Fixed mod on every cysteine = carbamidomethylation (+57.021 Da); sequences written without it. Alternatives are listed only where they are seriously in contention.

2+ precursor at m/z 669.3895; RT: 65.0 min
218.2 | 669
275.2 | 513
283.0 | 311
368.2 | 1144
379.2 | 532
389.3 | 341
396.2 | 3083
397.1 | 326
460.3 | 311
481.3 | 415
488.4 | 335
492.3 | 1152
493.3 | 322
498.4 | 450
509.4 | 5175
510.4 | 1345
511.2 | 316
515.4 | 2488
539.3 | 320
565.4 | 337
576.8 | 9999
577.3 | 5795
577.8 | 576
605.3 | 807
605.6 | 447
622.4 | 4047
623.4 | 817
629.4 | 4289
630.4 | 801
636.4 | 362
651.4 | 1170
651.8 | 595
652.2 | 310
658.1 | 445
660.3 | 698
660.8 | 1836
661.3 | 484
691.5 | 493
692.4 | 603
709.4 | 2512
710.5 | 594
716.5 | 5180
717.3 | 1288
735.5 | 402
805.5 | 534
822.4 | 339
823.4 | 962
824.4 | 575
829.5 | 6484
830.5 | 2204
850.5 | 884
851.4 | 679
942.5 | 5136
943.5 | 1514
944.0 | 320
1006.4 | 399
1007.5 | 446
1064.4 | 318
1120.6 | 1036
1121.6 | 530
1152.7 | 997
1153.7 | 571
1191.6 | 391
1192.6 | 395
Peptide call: ANPIIISNPTVAK (prob. 99%)
Elemental formula: C60H104N16O18
Theoretical neutral mass: 1336.7715 Da
Matched intensity: 78%
From protein: Inositol 2-dehydrogenase (AB1Y20_004409, A0AB34IW94)
Protein positions: 64-76
Organism: Prymnesium parvum
Neutral mass: 1336.764 Da
Matched peaks: 218.2 is y2, 515.4 is y5, 629.4 is y6, 716.5 is y7, 829.5 is y8, 942.5 is y9, 1152.7 is y11, 576.8 is y11++, 283.0 is b3, 396.2 is b4, 509.4 is b5, 622.4 is b6, 709.4 is b7, 823.4 is b8, 1120.6 is b11, 1191.6 is b12, 498.4 is y5-NH3, 379.2 is b4-NH3, 492.3 is b5-NH3, 605.3 is b6-NH3, 691.5 is b7-H2O, 692.4 is b7-NH3, 805.5 is b8-H2O, 368.2 is a4, 481.3 is a5, 397.1 is b4 iso1, 493.3 is b5-NH3 iso1, 510.4 is b5 iso1, 623.4 is b6 iso1, 630.4 is y6 iso1, 710.5 is b7 iso1, 717.3 is y7 iso1, 824.4 is b8 iso1, 830.5 is y8 iso1, 943.5 is y9 iso1, 1121.6 is b11 iso1, 1153.7 is y11 iso1

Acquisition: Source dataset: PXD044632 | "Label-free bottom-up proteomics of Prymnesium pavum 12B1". Taxonomy: Prymnesium parvum. Sample conditions: strain: 12B1; material: lyophilized cell pellet; extract: tryptic peptides (urea/SDS lysate). The proteins were cleaved with trypsin. Spectra were recorded on Orbitrap Fusion using CID fragmentation. The fragment scans are low resolution (about ±0.5 m/z).